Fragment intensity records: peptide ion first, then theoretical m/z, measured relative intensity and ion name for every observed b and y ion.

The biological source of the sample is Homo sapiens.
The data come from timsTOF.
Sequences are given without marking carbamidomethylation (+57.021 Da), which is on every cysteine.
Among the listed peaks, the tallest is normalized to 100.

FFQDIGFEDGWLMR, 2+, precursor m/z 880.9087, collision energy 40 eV
mz:295.144 ab:64 b2
mz:306.159 ab:29 y2
mz:419.243 ab:19 y3
mz:423.203 ab:21 b3
mz:538.230 ab:100 b4
mz:605.323 ab:29 y4
mz:651.314 ab:87 b5
mz:662.344 ab:39 y5
mz:708.335 ab:36 b6
mz:777.371 ab:83 y6
mz:855.404 ab:16 b7
mz:906.414 ab:46 y7
mz:984.446 ab:37 b8
mz:1053.482 ab:38 y8
mz:1099.473 ab:19 b9
mz:1110.504 ab:50 y9
mz:1223.588 ab:22 y10
mz:1338.615 ab:27 y11
mz:1342.574 ab:37 b11
mz:1466.673 ab:17 y12
mz:1586.698 ab:16 b13
mz:1613.742 ab:16 y13

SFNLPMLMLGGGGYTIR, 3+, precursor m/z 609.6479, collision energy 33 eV
mz:349.151 ab:40 b3
mz:462.235 ab:18 b4
mz:552.314 ab:66 y4
mz:559.287 ab:29 b5
mz:569.308 ab:43 y11 2+
mz:609.336 ab:31 y5
mz:666.357 ab:62 y6
mz:683.354 ab:51 y13 2+
mz:690.328 ab:32 b6
mz:723.378 ab:66 y7
mz:780.400 ab:100 y8
mz:803.412 ab:27 b7
mz:893.484 ab:23 y9
mz:934.453 ab:24 b8
mz:1024.524 ab:32 y10
mz:1104.558 ab:40 b10
mz:1137.609 ab:27 y11
mz:1365.702 ab:38 y13

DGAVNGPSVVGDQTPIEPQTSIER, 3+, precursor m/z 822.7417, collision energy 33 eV
mz:244.093 ab:61 b3
mz:304.162 ab:16 y2
mz:343.161 ab:53 b4
mz:415.722 ab:100 y7 2+
mz:457.204 ab:22 b5
mz:585.312 ab:98 y10 2+
mz:605.325 ab:53 y5
mz:635.836 ab:31 y11 2+
mz:698.310 ab:42 b8
mz:785.889 ab:39 y14 2+
mz:797.379 ab:45 b9
mz:830.437 ab:73 y7
mz:835.423 ab:51 y15 2+
mz:896.447 ab:19 b10
mz:953.469 ab:24 b11
mz:959.479 ab:50 y8
mz:977.000 ab:21 y18 2+
mz:1005.511 ab:34 y19 2+
mz:1062.532 ab:71 y20 2+
mz:1072.563 ab:34 y9
mz:1169.616 ab:18 y10
mz:1196.554 ab:43 b13
mz:1270.664 ab:45 y11
mz:1297.602 ab:36 b14

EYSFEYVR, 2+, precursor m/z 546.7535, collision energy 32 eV
mz:274.187 ab:43 y2
mz:437.251 ab:28 y3
mz:527.214 ab:18 b4
mz:566.293 ab:70 y4
mz:713.362 ab:32 y5
mz:800.394 ab:100 y6
mz:963.457 ab:12 y7

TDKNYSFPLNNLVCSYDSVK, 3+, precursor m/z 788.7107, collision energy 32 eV
mz:448.240 ab:74 y4
mz:477.222 ab:94 b8 2+
mz:479.221 ab:38 y8 2+
mz:592.784 ab:60 y10 2+
mz:611.304 ab:34 y5
mz:622.283 ab:72 b5
mz:647.807 ab:74 b11 2+
mz:649.806 ab:100 y11 2+
mz:698.336 ab:44 y6
mz:704.349 ab:79 b12 2+
mz:709.315 ab:78 b6
mz:754.874 ab:69 y13 2+
mz:856.384 ab:43 b7
mz:858.366 ab:90 y7
mz:953.436 ab:46 b8
mz:957.435 ab:29 y8
mz:958.946 ab:51 b16 2+
mz:1010.478 ab:81 y17 2+
mz:1016.459 ab:32 b17 2+
mz:1066.520 ab:35 b9
mz:1070.519 ab:40 y9
mz:1109.510 ab:50 b19 2+
mz:1184.562 ab:43 y10
mz:1294.606 ab:29 b11
mz:1508.741 ab:60 y13

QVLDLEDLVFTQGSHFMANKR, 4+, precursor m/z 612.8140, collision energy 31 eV
mz:341.218 ab:57 b3
mz:452.235 ab:48 y7 2+
mz:456.245 ab:37 b4
mz:488.294 ab:24 y4
mz:524.261 ab:28 y9 2+
mz:569.329 ab:40 b5
mz:588.291 ab:49 y10 2+
mz:619.334 ab:52 y5
mz:638.814 ab:77 y11 2+
mz:698.372 ab:22 b6
mz:712.349 ab:100 y12 2+
mz:761.883 ab:41 y13 2+
mz:766.403 ab:51 y6
mz:813.399 ab:67 b7
mz:818.425 ab:31 y14 2+
mz:875.938 ab:40 y15 2+
mz:903.462 ab:38 y7
mz:926.483 ab:40 b8
mz:940.460 ab:41 y16 2+
mz:990.494 ab:23 y8
mz:1025.551 ab:18 b9
mz:1047.515 ab:28 y9
mz:1276.621 ab:14 y11

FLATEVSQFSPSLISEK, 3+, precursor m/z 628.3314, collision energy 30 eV
mz:476.271 ab:23 y4
mz:562.287 ab:32 b5
mz:661.354 ab:100 y12 2+
mz:676.388 ab:44 y6
mz:860.472 ab:22 y8

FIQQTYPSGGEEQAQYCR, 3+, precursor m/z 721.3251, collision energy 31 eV
mz:335.150 ab:44 y2
mz:349.158 ab:15 y5 2+
mz:389.218 ab:33 b3
mz:498.213 ab:37 y3
mz:626.271 ab:43 y4
mz:691.294 ab:100 y12 2+
mz:697.309 ab:36 y5
mz:781.388 ab:19 b6
mz:825.367 ab:51 y6
mz:954.410 ab:17 y7
mz:965.473 ab:13 b8
mz:1022.494 ab:14 b9
mz:1079.516 ab:21 b10
mz:1197.495 ab:19 y10
mz:1208.558 ab:14 b11
mz:1544.643 ab:30 y13

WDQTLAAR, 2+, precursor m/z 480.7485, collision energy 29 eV
mz:302.114 ab:27 b2
mz:317.193 ab:39 y3
mz:430.172 ab:69 b3
mz:430.277 ab:48 y4
mz:531.220 ab:31 b4
mz:531.325 ab:100 y5
mz:659.383 ab:43 y6
mz:774.410 ab:34 y7

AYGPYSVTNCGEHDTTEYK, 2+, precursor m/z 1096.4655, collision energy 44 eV
mz:439.219 ab:100 y3
mz:552.245 ab:35 b5
mz:639.277 ab:57 b6
mz:641.314 ab:29 y5
mz:756.341 ab:47 y6
mz:839.393 ab:62 b8
mz:1113.467 ab:28 b10
mz:1170.488 ab:21 b11
mz:1454.585 ab:42 y12
mz:1640.686 ab:38 y14

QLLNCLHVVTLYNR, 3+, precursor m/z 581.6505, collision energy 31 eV
mz:452.225 ab:37 y3
mz:501.280 ab:81 y8 2+
mz:565.309 ab:63 y4
mz:637.837 ab:58 y10 2+
mz:666.357 ab:42 y5
mz:694.859 ab:89 y11 2+
mz:751.401 ab:100 y12 2+
mz:765.425 ab:48 y6
mz:807.943 ab:47 y13 2+
mz:864.494 ab:19 y7
mz:1001.553 ab:26 y8

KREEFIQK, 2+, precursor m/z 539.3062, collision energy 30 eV
mz:275.171 ab:44 y2
mz:414.246 ab:100 b3
mz:535.324 ab:53 y4
mz:543.289 ab:52 b4
mz:664.366 ab:21 y5
mz:690.357 ab:30 b5
mz:793.409 ab:22 y6
mz:803.441 ab:68 b6
mz:931.500 ab:42 b7
mz:949.510 ab:22 y7

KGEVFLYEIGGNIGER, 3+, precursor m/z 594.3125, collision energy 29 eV
mz:304.162 ab:42 y2
mz:315.166 ab:22 b3
mz:361.183 ab:25 y3
mz:408.222 ab:43 y8 2+
mz:414.235 ab:47 b4
mz:419.229 ab:36 b7 2+
mz:474.267 ab:27 y4
mz:561.303 ab:32 b5
mz:568.803 ab:37 b10 2+
mz:645.331 ab:58 y6
mz:674.387 ab:29 b6
mz:684.351 ab:31 y12 2+
mz:702.353 ab:100 y7
mz:798.407 ab:17 y14 2+
mz:815.437 ab:24 y8
mz:837.451 ab:42 b7
mz:944.480 ab:11 y9
mz:966.493 ab:20 b8
mz:1079.577 ab:16 b9
mz:1193.620 ab:19 b11
mz:1307.663 ab:23 b12